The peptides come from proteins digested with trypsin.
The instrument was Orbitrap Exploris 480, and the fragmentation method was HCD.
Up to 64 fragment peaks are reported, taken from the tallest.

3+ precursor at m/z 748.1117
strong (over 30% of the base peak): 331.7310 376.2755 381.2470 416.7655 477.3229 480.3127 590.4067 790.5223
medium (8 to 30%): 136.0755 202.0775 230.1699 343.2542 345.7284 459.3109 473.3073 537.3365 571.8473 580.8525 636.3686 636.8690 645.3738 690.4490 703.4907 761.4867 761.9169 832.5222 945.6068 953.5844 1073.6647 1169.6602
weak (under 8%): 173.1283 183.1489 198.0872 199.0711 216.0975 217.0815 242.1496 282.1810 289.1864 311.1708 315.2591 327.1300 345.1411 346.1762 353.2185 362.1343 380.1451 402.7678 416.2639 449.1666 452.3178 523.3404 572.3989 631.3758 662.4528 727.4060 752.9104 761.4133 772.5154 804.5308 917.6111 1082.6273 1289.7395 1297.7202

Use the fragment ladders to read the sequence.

With a charge of 3+, the precursor at m/z 748.1117 amounts to 2241.313 Da as a neutral molecule.

From the C-terminus, the y series, with water plus one proton (19.018) as its origin:
y1 376.2755: +357.2577 = K(+229.16)
y2 477.3229: +101.0474 = T
y3 590.4067: +113.0838 = L/I
y4 703.4907: +113.0840 = L/I
y5 790.5223: +87.0316 = S
y6 953.5844: +163.0621 = Y
y7 1082.6273: +129.0429 = E
y8 1169.6602: +87.0329 = S
y9 1297.7202: +128.0600 = Q
Delta mass, final y ion to intact peptide (MH+): 944.60 = a gap that this step does not resolve

Beginning at a proton (1.007), read the b ions from the N-terminus:
b1 343.2542: +342.2469 = L/I with the terminal +229.16
b2 480.3127: +137.0585 = H
b4 690.4490: +210.1363 = tentatively L/I + P, order unknown
b5 761.4867: +71.0377 = A
b6 832.5222: +71.0355 = A
b7 945.6068: +113.0846 = L/I
b8 1073.6647: +128.0579 = Q
b10 1289.7395: +216.0748 = tentatively D + T, or E + S, order unknown

These steps get as far as [TMT6plex]-LH<gap 210.1363>AALQSEYSLLTK[TMT6plex], leaving the gaps open. Mass does not tell L from I, so L stands for either.

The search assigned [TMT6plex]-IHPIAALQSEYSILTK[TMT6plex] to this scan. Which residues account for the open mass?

Gap 210.1363 -> PI (210.137)
Calculated mass 2241.314 Da; observed 2241.313 Da.

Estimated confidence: 0.99
Peak labels: 136.0755 (imm(Y)), 198.0872 (int. QS-H2O), 199.0711 (int. SE-H2O), 216.0975 (int. QS), 217.0815 (int. SE), 230.1699 (tag ion), 242.1496 (int. LQ), 282.1810 (int. PIA), 289.1864 (b3^2+), 315.2591 (a1), 327.1300 (int. QSE-H2O), 343.2542 (b1), 345.1411 (int. QSE), 345.7284 (b4^2+), 353.2185 (int. PIAA), 362.1343 (int. SEY-H2O), 376.2755 (y1), 380.1451 (int. SEY), 381.2470 (b5^2+), 416.7655 (b6^2+), 452.3178 (a2), 459.3109 (y2-H2O), 473.3073 (b7^2+), 477.3229 (y2), 480.3127 (b2), 537.3365 (b8^2+), 571.8473 (b9-H2O^2+), 572.3989 (y3-H2O), 580.8525 (b9^2+), 590.4067 (y3), 636.3686 (b10-H2O^2+), 636.8690 (b10-H2O^2+ M+1), 645.3738 (b10^2+), 662.4528 (a4), 690.4490 (b4), 703.4907 (y4), 761.4133 (b12-H2O^2+), 761.4867 (b5), 761.9169 (b12-H2O^2+ M+1), 772.5154 (y5-H2O), 790.5223 (y5), 804.5308 (a6), 832.5222 (b6), 917.6111 (a7), 945.6068 (b7), 953.5844 (y6), 1073.6647 (b8), 1082.6273 (y7), 1169.6602 (y8), 1289.7395 (b10), 1297.7202 (y9)